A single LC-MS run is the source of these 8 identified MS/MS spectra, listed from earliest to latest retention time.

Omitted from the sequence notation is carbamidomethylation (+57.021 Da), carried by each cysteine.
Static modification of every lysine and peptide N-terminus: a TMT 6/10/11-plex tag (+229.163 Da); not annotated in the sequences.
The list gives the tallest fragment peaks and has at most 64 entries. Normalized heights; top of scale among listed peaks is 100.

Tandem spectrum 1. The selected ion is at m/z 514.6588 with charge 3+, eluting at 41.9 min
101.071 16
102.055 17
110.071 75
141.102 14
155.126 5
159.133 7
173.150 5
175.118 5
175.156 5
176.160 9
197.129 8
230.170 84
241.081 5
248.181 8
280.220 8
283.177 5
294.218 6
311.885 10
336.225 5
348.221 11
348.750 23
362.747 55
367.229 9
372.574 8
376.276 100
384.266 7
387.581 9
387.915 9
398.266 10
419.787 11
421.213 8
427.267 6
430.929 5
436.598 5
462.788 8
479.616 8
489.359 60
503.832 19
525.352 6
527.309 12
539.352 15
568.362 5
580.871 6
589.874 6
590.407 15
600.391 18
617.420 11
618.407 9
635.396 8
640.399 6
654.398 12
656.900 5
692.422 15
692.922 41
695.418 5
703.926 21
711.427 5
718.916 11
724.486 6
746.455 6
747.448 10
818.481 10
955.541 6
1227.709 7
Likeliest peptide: KHAEELK (confidence 0.99)
Share of listed intensity explained: 51%
Backbone bonds with an ion: 6 of 6
Species: Bos taurus
Fragment matches: 102.055 is imm E; 110.071 is imm H; 230.170 is intact tag; 294.218 is b1(2+); 362.747 is b2(2+); 376.276 is y1; 398.266 is b3(2+); 462.788 is b4(2+); 489.359 is y2; 527.309 is b5(2+); 600.391 is y3-H2O; 618.407 is y3; 724.486 is b2; 747.448 is y4; 818.481 is y5; 955.541 is y6

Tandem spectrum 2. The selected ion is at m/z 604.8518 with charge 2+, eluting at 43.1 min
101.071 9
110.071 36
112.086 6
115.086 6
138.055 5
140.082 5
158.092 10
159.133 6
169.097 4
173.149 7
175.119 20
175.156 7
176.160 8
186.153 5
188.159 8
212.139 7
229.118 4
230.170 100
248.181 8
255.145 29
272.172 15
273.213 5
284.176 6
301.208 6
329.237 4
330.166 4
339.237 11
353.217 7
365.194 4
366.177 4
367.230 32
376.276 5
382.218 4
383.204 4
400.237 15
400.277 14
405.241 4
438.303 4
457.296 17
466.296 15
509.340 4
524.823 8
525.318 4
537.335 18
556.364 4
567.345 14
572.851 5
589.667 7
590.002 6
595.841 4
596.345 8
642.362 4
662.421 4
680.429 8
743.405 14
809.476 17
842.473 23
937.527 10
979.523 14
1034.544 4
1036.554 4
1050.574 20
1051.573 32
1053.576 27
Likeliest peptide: HVTLEQPR (confidence 0.99)
Share of listed intensity explained: 57%
Backbone bonds with an ion: 7 of 7
Fragment matches: 101.071 is imm Q; 110.071 is imm H; 112.086 is imm R-NH3; 158.092 is y1-NH3; 175.119 is y1; 230.170 is intact tag; 255.145 is y2-NH3; 272.172 is y2; 339.237 is a1; 367.230 is b1; 382.218 is y3-H2O; 383.204 is y3-NH3; 400.237 is y3; 405.241 is b5(2+); 438.303 is a2; 466.296 is b2; 567.345 is b3; 595.841 is precursor-H2O(2+); 596.345 is precursor-NH3(2+); 642.362 is y5; 662.421 is b4-H2O; 680.429 is b4; 743.405 is y6; 809.476 is b5; 842.473 is y7; 937.527 is b6

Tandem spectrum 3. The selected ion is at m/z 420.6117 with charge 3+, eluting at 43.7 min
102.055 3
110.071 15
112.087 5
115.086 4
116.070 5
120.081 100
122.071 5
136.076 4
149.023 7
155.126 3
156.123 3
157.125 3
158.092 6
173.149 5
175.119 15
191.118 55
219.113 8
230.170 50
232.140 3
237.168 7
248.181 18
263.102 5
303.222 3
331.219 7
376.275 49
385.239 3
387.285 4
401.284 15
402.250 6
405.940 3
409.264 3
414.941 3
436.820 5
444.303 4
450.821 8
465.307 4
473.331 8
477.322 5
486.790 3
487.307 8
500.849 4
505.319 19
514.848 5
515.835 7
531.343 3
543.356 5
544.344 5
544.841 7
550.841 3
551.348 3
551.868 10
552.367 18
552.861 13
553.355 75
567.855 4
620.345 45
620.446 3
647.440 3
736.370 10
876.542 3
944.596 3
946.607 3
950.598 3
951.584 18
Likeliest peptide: TLKVQGR (confidence 0.90)
Share of listed intensity explained: 18%
Backbone bonds with an ion: 6 of 6
Species: Bos taurus
Fragment matches: 112.087 is imm R-NH3; 158.092 is y1-NH3; 175.119 is y1; 230.170 is intact tag; 232.140 is y2; 303.222 is a1; 331.219 is b1; 401.284 is b3(2+); 414.941 is precursor-NH3(3+); 444.303 is b2; 450.821 is b4(2+); 465.307 is y6(2+); 514.848 is b5(2+); 543.356 is b6(2+)

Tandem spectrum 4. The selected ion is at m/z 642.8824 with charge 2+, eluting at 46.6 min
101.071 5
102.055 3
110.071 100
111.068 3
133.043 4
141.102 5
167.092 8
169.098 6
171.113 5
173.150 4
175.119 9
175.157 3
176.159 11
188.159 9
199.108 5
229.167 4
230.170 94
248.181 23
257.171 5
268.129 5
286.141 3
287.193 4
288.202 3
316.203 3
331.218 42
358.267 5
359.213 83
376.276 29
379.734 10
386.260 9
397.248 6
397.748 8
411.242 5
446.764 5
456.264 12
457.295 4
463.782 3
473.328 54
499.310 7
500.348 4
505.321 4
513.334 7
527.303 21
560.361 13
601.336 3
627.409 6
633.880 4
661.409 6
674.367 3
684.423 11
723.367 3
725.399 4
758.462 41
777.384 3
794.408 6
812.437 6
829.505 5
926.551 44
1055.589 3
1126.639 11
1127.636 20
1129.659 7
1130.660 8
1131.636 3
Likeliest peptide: EPAPTSPK (confidence 0.99)
Share of listed intensity explained: 60%
Backbone bonds with an ion: 7 of 7
Species: Bos taurus
Fragment matches: 102.055 is imm E; 141.102 is internal PA-CO; 169.098 is internal PA; 171.113 is internal PT-CO; 199.108 is internal PT; 230.170 is intact tag; 268.129 is internal PTS-H2O; 286.141 is internal PTS; 331.218 is a1; 358.267 is y1-H2O; 359.213 is b1; 376.276 is y1; 379.734 is y5(2+); 456.264 is b2; 463.782 is y7(2+); 473.328 is y2; 499.310 is a3; 527.303 is b3; 560.361 is y3; 633.880 is precursor-H2O(2+); 661.409 is y4; 725.399 is b5; 758.462 is y5; 812.437 is b6; 829.505 is y6; 926.551 is y7

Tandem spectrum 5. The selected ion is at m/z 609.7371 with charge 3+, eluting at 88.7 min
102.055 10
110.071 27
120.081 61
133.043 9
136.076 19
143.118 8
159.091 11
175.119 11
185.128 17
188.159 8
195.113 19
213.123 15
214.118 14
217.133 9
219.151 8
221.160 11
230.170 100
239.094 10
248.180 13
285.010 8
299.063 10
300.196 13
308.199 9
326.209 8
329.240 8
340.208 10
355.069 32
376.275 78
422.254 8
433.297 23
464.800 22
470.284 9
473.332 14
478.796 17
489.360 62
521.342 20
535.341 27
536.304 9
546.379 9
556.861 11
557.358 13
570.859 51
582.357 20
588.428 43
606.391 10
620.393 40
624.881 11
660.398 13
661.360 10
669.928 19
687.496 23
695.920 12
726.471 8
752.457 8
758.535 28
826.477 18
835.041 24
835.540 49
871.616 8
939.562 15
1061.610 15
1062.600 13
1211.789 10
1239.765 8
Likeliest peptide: VNRPFLIAVVLK (confidence 0.99)
Share of listed intensity explained: 56%
Backbone bonds with an ion: 9 of 11
Fragment matches: 120.081 is imm F; 185.128 is internal IA; 230.170 is intact tag; 300.196 is b3(2+); 329.240 is b1; 340.208 is b4-NH3(2+); 376.275 is y1; 422.254 is b5(2+); 470.284 is b6-NH3(2+); 478.796 is b6(2+); 489.360 is y2; 535.341 is b7(2+); 570.859 is b8(2+); 582.357 is b3-NH3; 588.428 is y3; 620.393 is b9(2+); 669.928 is b10(2+); 687.496 is y4; 726.471 is b11(2+); 758.535 is y5; 826.477 is b5-NH3; 871.616 is y6; 939.562 is b6-NH3; 1211.789 is y9-NH3; 1239.765 is b9

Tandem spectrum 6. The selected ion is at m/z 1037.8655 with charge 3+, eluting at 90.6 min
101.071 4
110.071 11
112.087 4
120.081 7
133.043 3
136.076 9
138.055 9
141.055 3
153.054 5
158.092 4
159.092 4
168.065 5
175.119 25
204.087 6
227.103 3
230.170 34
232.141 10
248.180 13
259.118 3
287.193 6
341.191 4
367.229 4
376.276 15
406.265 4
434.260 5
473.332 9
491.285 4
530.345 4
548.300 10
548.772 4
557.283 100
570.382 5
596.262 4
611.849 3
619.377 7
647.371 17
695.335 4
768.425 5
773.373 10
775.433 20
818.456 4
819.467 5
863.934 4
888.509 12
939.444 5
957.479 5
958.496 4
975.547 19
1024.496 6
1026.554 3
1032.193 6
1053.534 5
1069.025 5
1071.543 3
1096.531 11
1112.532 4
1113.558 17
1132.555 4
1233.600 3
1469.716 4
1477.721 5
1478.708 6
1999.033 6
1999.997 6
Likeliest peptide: GFGGVQISPPSENAVITDPSRPWWER (confidence 0.90)
Share of listed intensity explained: 64%
Backbone bonds with an ion: 12 of 25
Fragment matches: 101.071 is imm Q; 112.087 is imm R-NH3; 120.081 is imm F; 158.092 is y1-NH3; 159.092 is imm W; 175.119 is y1; 230.170 is intact tag; 287.193 is b1; 341.191 is internal PSR; 406.265 is a2; 434.260 is b2; 491.285 is b3; 548.300 is b4; 548.772 is y8-NH3(2+); 557.283 is y8(2+); 619.377 is a5; 647.371 is b5; 773.373 is y5; 775.433 is b6; 863.934 is y14(2+); 888.509 is b7; 975.547 is b8; 1032.193 is precursor-NH3(3+); 1069.025 is y18(2+); 1096.531 is y8-NH3; 1112.532 is y19(2+); 1113.558 is y8; 1999.033 is b18

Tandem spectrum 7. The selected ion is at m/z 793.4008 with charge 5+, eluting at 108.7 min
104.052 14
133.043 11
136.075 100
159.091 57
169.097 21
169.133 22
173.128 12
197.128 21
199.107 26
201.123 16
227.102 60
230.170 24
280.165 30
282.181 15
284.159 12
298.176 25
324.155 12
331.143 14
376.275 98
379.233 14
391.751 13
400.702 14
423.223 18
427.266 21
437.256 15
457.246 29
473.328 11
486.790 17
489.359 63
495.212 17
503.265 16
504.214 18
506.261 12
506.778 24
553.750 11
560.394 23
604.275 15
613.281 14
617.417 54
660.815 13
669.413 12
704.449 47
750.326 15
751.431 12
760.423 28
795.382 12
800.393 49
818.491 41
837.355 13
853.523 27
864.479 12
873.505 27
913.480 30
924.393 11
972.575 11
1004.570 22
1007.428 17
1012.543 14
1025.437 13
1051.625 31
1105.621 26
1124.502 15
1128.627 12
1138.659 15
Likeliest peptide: CGDTSSSTVTLGCLVSSYMPEPVTVTWNSGALK (confidence 0.90)
Share of listed intensity explained: 62%
Backbone bonds with an ion: 15 of 32
Species: Bos taurus
Fragment matches: 104.052 is imm M; 133.043 is imm C(cam); 136.075 is imm Y; 159.091 is imm W; 169.133 is internal PV-CO; 173.128 is internal TV-CO; 197.128 is internal PV; 199.107 is internal PE-CO; 201.123 is internal TV; 227.102 is internal PE; 230.170 is intact tag; 280.165 is internal PVT-H2O; 298.176 is internal PVT; 324.155 is internal PEP; 331.143 is internal LGC; 376.275 is y1; 423.223 is internal PEPV; 489.359 is y2; 560.394 is y3; 617.417 is y4; 704.449 is y5; 750.326 is b5; 751.431 is y12(2+); 818.491 is y6; 837.355 is b6; 864.479 is y14(2+); 924.393 is b7; 1004.570 is y7; 1007.428 is b8-H2O; 1025.437 is b8; 1105.621 is y8; 1124.502 is b9

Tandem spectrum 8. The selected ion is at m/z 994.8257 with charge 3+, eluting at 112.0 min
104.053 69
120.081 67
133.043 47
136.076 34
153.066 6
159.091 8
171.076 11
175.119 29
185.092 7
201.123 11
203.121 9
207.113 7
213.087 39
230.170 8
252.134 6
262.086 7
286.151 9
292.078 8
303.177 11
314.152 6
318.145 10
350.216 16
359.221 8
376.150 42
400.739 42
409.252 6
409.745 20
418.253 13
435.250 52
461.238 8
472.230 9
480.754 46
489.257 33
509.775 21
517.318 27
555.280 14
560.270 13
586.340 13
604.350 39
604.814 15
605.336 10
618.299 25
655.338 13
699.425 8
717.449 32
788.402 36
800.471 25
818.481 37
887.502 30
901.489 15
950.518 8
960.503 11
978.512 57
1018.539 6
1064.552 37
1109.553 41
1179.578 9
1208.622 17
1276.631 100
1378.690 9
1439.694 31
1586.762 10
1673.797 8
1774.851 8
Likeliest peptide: STVSLTCMVTSFYPDYIAVEWQR (confidence 0.99)
Share of listed intensity explained: 72%
Backbone bonds with an ion: 19 of 22
Species: Bos taurus
Fragment matches: 104.053 is imm M; 120.081 is imm F; 133.043 is imm C(cam); 136.076 is imm Y; 159.091 is imm W; 175.119 is y1; 185.092 is internal PD-CO; 201.123 is internal TV; 213.087 is internal PD; 230.170 is intact tag; 262.086 is internal TC; 286.151 is y2-NH3; 292.078 is internal CM; 303.177 is y2; 376.150 is internal YPD; 418.253 is b2; 472.230 is y3-NH3; 489.257 is y3; 517.318 is b3; 560.270 is internal PDYIA; 586.340 is b4-H2O; 604.350 is b4; 618.299 is y4; 699.425 is b5-H2O; 788.402 is y6; 800.471 is b6-H2O; 818.481 is b6; 901.489 is y7; 950.518 is a7; 960.503 is b7-H2O; 978.512 is b7; 1064.552 is y8; 1109.553 is b8; 1179.578 is y9; 1208.622 is b9; 1276.631 is y10; 1378.690 is b11-H2O; 1439.694 is y11; 1586.762 is y12; 1673.797 is y13; 1774.851 is y14

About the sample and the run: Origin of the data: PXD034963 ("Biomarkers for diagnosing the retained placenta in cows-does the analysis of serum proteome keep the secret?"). The sample comes from Bos taurus. The protein sample was treated with trypsin for digestion. MS used: Q Exactive.